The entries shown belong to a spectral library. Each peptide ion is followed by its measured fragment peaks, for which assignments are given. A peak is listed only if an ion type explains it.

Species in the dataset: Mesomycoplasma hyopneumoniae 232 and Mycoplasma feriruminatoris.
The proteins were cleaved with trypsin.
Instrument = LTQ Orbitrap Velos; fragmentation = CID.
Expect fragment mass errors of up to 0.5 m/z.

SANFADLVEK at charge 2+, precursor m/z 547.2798
258.2 5 y2-H2O
273.1 10 b3
276.1 7 y2
375.2 12 y3
392.1 13 a4
403.2 4 b4-NH3
420.2 16 b4
421.2 3 b4 iso1
468.3 49 y8++
473.3 6 b5-H2O
474.3 6 b5-NH3
488.4 8 y4
489.3 2 y4 iso1
491.2 7 b5
503.9 5 y9++
603.3 37 y5
604.3 10 y5 iso1
606.4 3 b6
674.4 100 y6
675.4 23 y6 iso1
702.4 3 b7-NH3
801.5 5 b8-NH3
818.5 3 b8
819.5 2 b8 iso1
821.5 38 y7
822.5 11 y7 iso1
918.5 10 y8-NH3
935.5 40 y8
936.5 14 y8 iso1
947.5 3 b9
948.5 2 b9 iso1
Conf.: firm

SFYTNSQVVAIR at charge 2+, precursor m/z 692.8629
235.1 11 b2
288.2 16 y2
359.3 92 y3
398.2 16 b3
458.4 88 y4
481.3 9 b4-H2O
499.3 15 b4
557.5 71 y5
558.4 27 y5 iso1
576.0 100 y10++
595.3 14 b5-H2O
613.4 11 b5
640.5 9 y11-H2O++
667.5 9 y6-H2O
772.5 78 y7
773.6 18 y7 iso1
811.4 11 b7-NH3
828.3 9 b7
886.6 73 y8
887.6 19 y8 iso1
909.5 16 b8-H2O
910.5 26 b8-NH3
927.4 19 b8
970.6 21 y9-NH3
987.6 82 y9
988.7 23 y9 iso1
1008.5 19 b9-H2O
1009.5 24 b9-NH3
1026.6 37 b9
1027.6 15 b9 iso1
1080.6 9 b10-NH3
1097.6 13 b10
1150.7 36 y10
1151.7 10 y10 iso1
1192.7 13 b11-H2O
1210.7 46 b11
1211.7 24 b11 iso1
Conf.: firm

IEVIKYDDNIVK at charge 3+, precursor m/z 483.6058
215.1 11 a2
243.1 14 b2
497.9 8 y8++
554.5 12 y9++
604.0 100 y10++
668.6 37 y11++
866.4 4 y7
867.4 1 y7 iso1
Conf.: firm